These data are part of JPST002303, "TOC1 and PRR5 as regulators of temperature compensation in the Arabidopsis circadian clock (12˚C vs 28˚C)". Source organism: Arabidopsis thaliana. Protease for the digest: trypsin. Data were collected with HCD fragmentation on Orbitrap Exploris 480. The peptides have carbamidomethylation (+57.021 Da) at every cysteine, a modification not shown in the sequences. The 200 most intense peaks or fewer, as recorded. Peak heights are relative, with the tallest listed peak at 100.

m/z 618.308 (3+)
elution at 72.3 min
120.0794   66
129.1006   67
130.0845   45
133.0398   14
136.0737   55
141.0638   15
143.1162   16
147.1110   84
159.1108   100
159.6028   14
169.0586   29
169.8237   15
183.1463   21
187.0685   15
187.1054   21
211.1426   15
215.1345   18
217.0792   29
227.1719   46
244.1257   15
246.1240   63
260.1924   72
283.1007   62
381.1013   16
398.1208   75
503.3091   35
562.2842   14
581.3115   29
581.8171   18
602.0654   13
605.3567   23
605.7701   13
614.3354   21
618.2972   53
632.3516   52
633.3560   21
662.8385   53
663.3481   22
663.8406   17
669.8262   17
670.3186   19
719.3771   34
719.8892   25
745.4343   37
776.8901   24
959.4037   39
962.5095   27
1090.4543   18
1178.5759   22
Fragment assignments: 147.1110: y1, 260.1924: y2, 503.3091: y5, 632.3516: y6, 745.4343: y7, 581.3115: y10++, 662.8385: y11++, 719.3771: y12++, 776.8901: y13++, 187.0685: b2, 129.1006: y1-H2O, 130.0845: y1-NH3, 614.3354: y6-H2O, 169.0586: b2-H2O, 283.1007: b3-H2O, 398.1208: b4-H2O, 959.4037: b8-H2O, 1090.4543: b9-H2O, 618.2972: p+++, 217.0792: internal ES, 244.1257: internal SGV, 136.0737: immonium Y, 581.8171: y10++ 13C, 633.3560: y6 13C
Proposed peptide: EGNDLYREMIESGVIK
Confidence: 99%
PTMs: none
Formula: C79H129N21O28S
Bonds covered: 10 of 15
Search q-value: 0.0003
Precursor neutral mass: 1851.902 Da
Stretches of unproven order: E1-G2, R7-M9, S12-V14